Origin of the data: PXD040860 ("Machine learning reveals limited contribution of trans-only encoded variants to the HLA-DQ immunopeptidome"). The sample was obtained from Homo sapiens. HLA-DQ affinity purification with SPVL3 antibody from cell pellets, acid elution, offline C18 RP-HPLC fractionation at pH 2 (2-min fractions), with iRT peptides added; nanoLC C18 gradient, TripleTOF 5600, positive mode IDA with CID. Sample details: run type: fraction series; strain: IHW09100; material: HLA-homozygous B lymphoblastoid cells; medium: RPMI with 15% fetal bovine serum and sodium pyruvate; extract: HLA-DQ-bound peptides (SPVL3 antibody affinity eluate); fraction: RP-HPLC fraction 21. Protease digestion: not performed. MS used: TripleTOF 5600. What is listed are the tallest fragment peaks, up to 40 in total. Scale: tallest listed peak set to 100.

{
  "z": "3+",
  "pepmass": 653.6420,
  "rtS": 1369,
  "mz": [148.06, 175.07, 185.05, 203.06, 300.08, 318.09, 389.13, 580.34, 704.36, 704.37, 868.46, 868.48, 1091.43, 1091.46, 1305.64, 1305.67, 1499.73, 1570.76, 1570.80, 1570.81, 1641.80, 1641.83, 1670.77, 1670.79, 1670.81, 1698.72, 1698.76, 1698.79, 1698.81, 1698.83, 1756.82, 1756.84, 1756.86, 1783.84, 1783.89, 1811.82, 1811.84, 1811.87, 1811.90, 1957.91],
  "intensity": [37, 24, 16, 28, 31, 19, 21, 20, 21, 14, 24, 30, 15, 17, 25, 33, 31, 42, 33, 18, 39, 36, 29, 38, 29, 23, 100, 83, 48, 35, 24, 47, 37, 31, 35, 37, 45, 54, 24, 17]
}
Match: DSDAASQRMEPRAPWIE
Posterior probability: 0.90
Formula: C82H127N25O29S; Calculated mass: 1957.8952 Da; Error: +4.6 ppm; Explained intensity: 44%; Bond coverage: 7 of 16; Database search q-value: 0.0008; Source protein: HLA class I histocompatibility antigen, A alpha chain (HLA-A, P04439); Position in protein: 61-77; Taxon: Homo sapiens; Order taken from the database: D1-S2, S6-E10, P11-W15
Peak annotations:
y1: 148.06
a2: 175.07
b2-H2O: 185.05
b2: 203.06
b3-H2O: 300.08
b3: 318.09
b4: 389.13
y7: 868.46
b10: 1091.43
y12: 1499.73
y13: 1570.80
y14: 1641.80
a15: 1670.77
b15: 1698.76
y15: 1756.84
a16: 1783.84
b16: 1811.84